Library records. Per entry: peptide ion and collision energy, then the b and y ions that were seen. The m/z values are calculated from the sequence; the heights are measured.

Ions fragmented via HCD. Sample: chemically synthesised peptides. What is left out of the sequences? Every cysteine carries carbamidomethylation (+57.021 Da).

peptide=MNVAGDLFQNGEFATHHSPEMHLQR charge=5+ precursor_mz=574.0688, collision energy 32
(175.119,26) [y1]
(246.091,96) [b2]
(277.164,19) [y4(2+)]
(303.178,16) [y2]
(342.684,24) [y5(2+)]
(345.159,49) [b3]
(378.854,4) [y9(3+)]
(416.196,19) [b4]
(416.262,37) [y3]
(424.540,10) [y10(3+)]
(455.732,47) [y7(2+)]
(458.223,21) [y11(3+)]
(473.218,13) [b5]
(481.902,23) [y12(3+)]
(499.248,31) [y8(2+)]
(530.925,45) [y13(3+)]
(553.320,32) [y4]
(567.777,56) [y9(2+)]
(573.939,6) [y14(3+)]
(588.245,66) [b6]
(592.946,54) [y15(3+)]
(630.960,45) [y16(3+)]
(636.307,39) [y10(2+)]
(685.311,10) [b19(3+)]
(686.831,37) [y11(2+)]
(701.329,69) [b7]
(722.349,56) [y12(2+)]
(795.883,96) [y13(2+)]
(813.404,15) [y6]
(848.397,9) [b8]
(860.405,10) [y14(2+)]
(888.915,44) [y15(2+)]
(910.456,100) [y7]
(945.937,31) [y16(2+)]
(997.488,57) [y8]
(1134.547,23) [y9]

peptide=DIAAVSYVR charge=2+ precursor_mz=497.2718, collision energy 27
(175.119,5) [y1]
(229.118,59) [b2]
(274.187,2) [y2]
(300.155,45) [b3]
(312.179,4) [y5(2+)]
(371.193,24) [b4]
(383.216,2) [y7(2+)]
(437.251,7) [y3]
(470.261,3) [b5]
(524.283,47) [y4]
(623.351,44) [y5]
(694.388,43) [y6]
(765.425,100) [y7]

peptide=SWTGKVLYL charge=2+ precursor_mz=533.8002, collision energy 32
(132.102,43) [y1]
(274.119,100) [b2]
(295.165,51) [y2]
(375.166,8) [b3]
(386.721,5) [b7(2+)]
(408.249,3) [y3]
(490.284,1) [y8(2+)]
(507.318,2) [y4]
(560.283,9) [b5]
(635.413,11) [y5]
(659.351,22) [b6]
(692.434,26) [y6]
(772.435,34) [b7]
(793.482,67) [y7]
(935.499,10) [b8]

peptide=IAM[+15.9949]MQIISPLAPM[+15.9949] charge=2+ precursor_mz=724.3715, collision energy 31
(166.053,13) [y1]
(185.128,1) [b2]
(263.106,100) [y2]
(334.143,8) [y3]
(544.280,4) [y5]
(591.263,7) [b5]
(631.312,2) [y6]
(704.347,9) [b6]
(817.431,3) [b7]
(904.463,3) [b8]
(1114.600,1) [b10]
(1185.637,2) [b11]

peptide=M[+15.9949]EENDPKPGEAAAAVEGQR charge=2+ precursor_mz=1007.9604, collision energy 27
(175.119,2) [y1]
(277.085,5) [b2]
(360.199,5) [y3]
(406.128,4) [b3]
(489.242,4) [y4]
(520.171,3) [b4]
(578.291,20) [y12(2+)]
(635.198,54) [b5]
(642.339,2) [y13(2+)]
(659.347,6) [y6]
(690.865,94) [y14(2+)]
(730.384,3) [y7]
(748.379,2) [y15(2+)]
(801.421,5) [y8]
(805.400,6) [y16(2+)]
(860.345,4) [b7]
(869.921,8) [y17(2+)]
(872.458,7) [y9]
(934.443,3) [y18(2+)]
(1001.501,2) [y10]
(1058.522,3) [y11]
(1155.575,67) [y12]
(1283.670,2) [y13]
(1380.723,100) [y14]
(1526.679,3) [b15]
(1655.722,2) [b16]

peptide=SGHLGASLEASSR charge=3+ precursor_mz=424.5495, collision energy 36
(175.095,2) [y3(2+)]
(175.119,31) [y1]
(210.614,1) [y4(2+)]
(262.151,17) [y2]
(282.120,70) [b3]
(305.651,1) [b7(2+)]
(349.183,54) [y3]
(395.204,23) [b4]
(420.220,100) [y4]
(452.225,18) [b5]
(523.262,22) [b6]
(549.263,68) [y5]
(564.294,4) [y11(2+)]
(610.294,24) [b7]
(662.347,5) [y6]
(723.378,3) [b8]
(852.421,1) [b9]

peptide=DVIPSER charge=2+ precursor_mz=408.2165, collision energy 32
(175.119,13) [y1]
(215.103,28) [b2]
(244.627,14) [y4(2+)]
(304.162,1) [y2]
(391.194,7) [y3]
(488.246,100) [y4]
(601.330,23) [y5]

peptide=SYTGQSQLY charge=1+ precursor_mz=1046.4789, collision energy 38
(182.081,37) [y1]
(251.103,100) [b2]
(295.165,24) [y2]
(352.150,53) [b3]
(409.172,14) [b4]
(537.230,12) [b5]
(624.262,7) [b6]

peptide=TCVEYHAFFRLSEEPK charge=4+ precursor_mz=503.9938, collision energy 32
(147.113,24) [y1]
(187.108,2) [y3(2+)]
(244.166,100) [y2]
(262.086,33) [b2]
(361.154,5) [b3]
(373.208,4) [y3]
(395.663,5) [b6(2+)]
(431.182,3) [b7(2+)]
(454.238,19) [y11(3+)]
(490.197,4) [b4]
(502.251,2) [y4]
(503.272,8) [y8(2+)]
(508.593,28) [y12(3+)]
(547.589,3) [b13(3+)]
(551.607,18) [y13(3+)]
(576.806,20) [y9(2+)]
(584.630,59) [y14(3+)]
(589.283,3) [y5]
(590.603,2) [b14(3+)]
(612.325,37) [y10(2+)]
(637.973,30) [y15(3+)]
(680.854,38) [y11(2+)]
(702.367,3) [y6]
(756.359,2) [b12(2+)]
(762.386,47) [y12(2+)]
(820.880,7) [b13(2+)]
(826.907,44) [y13(2+)]
(876.441,4) [y14(2+)]
(1005.536,2) [y8]
(1152.605,4) [y9]
(1223.642,6) [y10]